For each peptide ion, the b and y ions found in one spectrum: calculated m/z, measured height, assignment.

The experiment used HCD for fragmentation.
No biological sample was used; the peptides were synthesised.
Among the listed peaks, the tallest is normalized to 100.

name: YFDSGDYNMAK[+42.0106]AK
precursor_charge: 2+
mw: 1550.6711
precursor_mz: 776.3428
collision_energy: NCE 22
Mz: [147.113, 218.150, 311.139, 388.255, 426.166, 459.293, 513.198, 563.763, 570.219, 590.333, 621.277, 685.246, 694.811, 704.376, 848.310, 867.439, 962.353, 982.466, 1039.488, 1093.393, 1126.520, 1164.430, 1241.547, 1334.536, 1388.615, 1405.573]
intensity: [7, 20, 44, 13, 34, 14, 12, 2, 5, 11, 13, 12, 20, 20, 6, 22, 3, 16, 38, 4, 42, 4, 100, 9, 6, 4]
annotation: ["y1", "y2", "b2", "y3", "b3", "y4", "b4", "y10++", "b5", "y5", "y11++", "b6", "y12++", "y6", "b7", "y7", "b8", "y8", "y9", "b9", "y10", "b10", "y11", "b11", "y12", "b12"]

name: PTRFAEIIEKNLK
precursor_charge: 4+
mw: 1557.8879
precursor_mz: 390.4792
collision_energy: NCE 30
Mz: [147.113, 178.108, 199.108, 251.642, 251.671, 260.197, 287.161, 316.192, 351.682, 355.209, 372.734, 374.240, 408.224, 429.276, 433.907, 454.270, 487.952, 502.335, 573.314, 631.377, 650.356, 702.357, 744.461, 815.441, 857.545, 928.525, 1057.568]
intensity: [38, 2, 2, 2, 3, 14, 9, 2, 63, 4, 8, 29, 24, 5, 3, 3, 24, 27, 9, 46, 7, 100, 21, 37, 1, 7, 5]
annotation: ["y1", "b3++", "b2", "b4++", "y4++", "y2", "b5++", "y5++", "b6++", "b3", "y6++", "y3", "b7++", "y7++", "b11+++", "y11+++", "y12+++", "y4", "b5", "y5", "b11++", "b6", "y6", "b7", "y7", "b8", "b9"]

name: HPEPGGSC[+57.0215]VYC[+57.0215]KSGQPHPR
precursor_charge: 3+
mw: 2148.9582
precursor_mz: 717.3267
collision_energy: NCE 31
Mz: [235.119, 272.172, 364.162, 453.749, 506.283, 533.764, 615.296, 691.363, 778.395, 788.361, 822.320, 845.383, 893.909, 906.490, 921.388, 958.431, 1006.957, 1066.521, 1084.452, 1229.584]
intensity: [44, 18, 8, 7, 22, 4, 7, 18, 37, 3, 4, 8, 100, 13, 11, 20, 34, 13, 7, 11]
annotation: ["b2", "y2", "b3", "y8++", "y4", "y9++", "y10++", "y6", "y7", "y13++", "b8", "y15++", "y16++", "y8", "b9", "y17++", "y18++", "y9", "b10", "y10"]

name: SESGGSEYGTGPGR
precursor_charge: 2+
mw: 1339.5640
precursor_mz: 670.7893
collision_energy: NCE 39
Mz: [175.119, 217.082, 232.140, 304.114, 329.193, 386.215, 418.157, 487.262, 544.284, 707.347, 836.390, 923.422, 980.443, 1037.465, 1124.497]
intensity: [17, 81, 4, 7, 22, 47, 5, 23, 91, 100, 39, 28, 32, 53, 79]
annotation: ["y1", "b2", "y2", "b3", "y3", "y4", "b5", "y5", "y6", "y7", "y8", "y9", "y10", "y11", "y12"]

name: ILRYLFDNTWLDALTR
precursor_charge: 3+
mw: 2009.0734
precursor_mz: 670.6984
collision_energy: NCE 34
Mz: [175.119, 227.175, 276.167, 383.277, 389.251, 460.288, 568.809, 575.315, 659.424, 688.399, 806.492, 874.478, 892.460, 921.519, 975.526, 1035.562, 1136.610, 1322.689]
intensity: [17, 6, 5, 5, 7, 47, 5, 86, 13, 100, 13, 43, 4, 31, 7, 18, 24, 4]
annotation: ["y1", "b2", "y2", "b3", "y3", "y4", "b9++", "y5", "b5", "y6", "b6", "y7", "y14++", "b7", "y8", "b8", "b9", "b10"]

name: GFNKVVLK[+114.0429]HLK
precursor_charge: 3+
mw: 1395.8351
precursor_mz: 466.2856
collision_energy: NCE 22
Mz: [147.113, 205.097, 260.197, 320.200, 323.190, 376.742, 397.256, 426.277, 475.811, 539.858, 546.303, 569.330, 596.880, 625.872, 639.394, 645.372, 670.414, 752.478, 758.456, 851.546]
intensity: [7, 11, 9, 5, 2, 16, 11, 14, 46, 4, 14, 7, 100, 11, 14, 11, 12, 16, 2, 5]
annotation: ["y1", "b2", "y2", "y4++", "b6++", "y5++", "y3", "y6++", "y7++", "y8++", "b5", "b9++", "y9++", "b10++", "y4", "b6", "y10++", "y5", "b7", "y6"]

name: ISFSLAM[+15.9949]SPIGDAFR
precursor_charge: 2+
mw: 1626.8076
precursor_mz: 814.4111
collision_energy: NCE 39
Mz: [175.119, 201.123, 322.187, 348.192, 388.208, 393.224, 435.224, 508.251, 565.273, 678.357, 775.410, 862.442, 1009.477, 1080.514, 1193.598, 1280.630]
intensity: [33, 47, 9, 10, 4, 82, 11, 7, 28, 10, 100, 88, 24, 31, 8, 7]
annotation: ["y1", "b2", "y2", "b3", "y7++", "y3", "b4", "y4", "y5", "y6", "y7", "y8", "y9", "y10", "y11", "y12"]

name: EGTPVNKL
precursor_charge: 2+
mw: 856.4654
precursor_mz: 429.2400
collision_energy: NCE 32
Mz: [132.102, 187.071, 260.197, 285.684, 288.119, 336.208, 374.240, 473.308, 570.361, 671.409, 728.430]
intensity: [16, 20, 26, 100, 6, 3, 51, 28, 81, 4, 3]
annotation: ["y1", "b2", "y2", "y5++", "b3", "y6++", "y3", "y4", "y5", "y6", "y7"]

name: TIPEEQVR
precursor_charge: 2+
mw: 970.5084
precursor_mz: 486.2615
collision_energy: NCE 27
Mz: [215.139, 379.196, 531.289, 660.331, 757.384]
intensity: [8, 100, 6, 5, 44]
annotation: ["b2", "y6++", "y4", "y5", "y6"]